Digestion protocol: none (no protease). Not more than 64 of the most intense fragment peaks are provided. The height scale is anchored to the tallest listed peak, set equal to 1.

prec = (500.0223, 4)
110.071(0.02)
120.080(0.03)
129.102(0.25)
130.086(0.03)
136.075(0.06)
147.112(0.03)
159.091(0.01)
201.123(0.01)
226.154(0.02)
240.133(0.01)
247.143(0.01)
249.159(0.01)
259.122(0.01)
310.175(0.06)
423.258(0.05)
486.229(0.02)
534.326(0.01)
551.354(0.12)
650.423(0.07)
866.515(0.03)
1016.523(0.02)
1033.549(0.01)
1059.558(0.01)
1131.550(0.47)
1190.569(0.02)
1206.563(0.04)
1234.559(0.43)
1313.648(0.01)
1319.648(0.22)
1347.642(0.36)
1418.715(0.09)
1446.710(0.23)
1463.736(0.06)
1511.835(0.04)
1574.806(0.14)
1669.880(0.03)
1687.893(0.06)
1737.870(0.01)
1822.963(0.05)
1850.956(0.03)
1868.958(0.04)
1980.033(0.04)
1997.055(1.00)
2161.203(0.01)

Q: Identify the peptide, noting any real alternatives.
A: AEREFRGLGDCLVKIYK - 0.99

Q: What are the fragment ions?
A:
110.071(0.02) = ?
120.080(0.03) = imm F
129.102(0.25) = y1-H2O
130.086(0.03) = y1-NH3
136.075(0.06) = imm Y
147.112(0.03) = y1
159.091(0.01) = ?
201.123(0.01) = ?
226.154(0.02) = ?
240.133(0.01) = ?
247.143(0.01) = ?
249.159(0.01) = ?
259.122(0.01) = ?
310.175(0.06) = y2
423.258(0.05) = y3
486.229(0.02) = b4
534.326(0.01) = y4-NH3
551.354(0.12) = y4
650.423(0.07) = y5
866.515(0.03) = y7
1016.523(0.02) = b9
1033.549(0.01) = ?
1059.558(0.01) = ?
1131.550(0.47) = b10
1190.569(0.02) = ?
1206.563(0.04) = a11
1234.559(0.43) = b11
1313.648(0.01) = ?
1319.648(0.22) = a12
1347.642(0.36) = b12
1418.715(0.09) = a13
1446.710(0.23) = b13
1463.736(0.06) = ?
1511.835(0.04) = y13
1574.806(0.14) = b14
1669.880(0.03) = b15-H2O
1687.893(0.06) = b15
1737.870(0.01) = ?
1822.963(0.05) = a16
1850.956(0.03) = b16
1868.958(0.04) = ?
1980.033(0.04) = ?
1997.055(1.00) = parent
2161.203(0.01) = ?

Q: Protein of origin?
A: ADP/ATP translocase 2 (SLC25A5, Q8SQH5), residues 150 to 166.

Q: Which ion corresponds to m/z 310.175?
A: At m/z 310.175 the ion is y2, which denotes the last 2 residues (YK), charge 1+.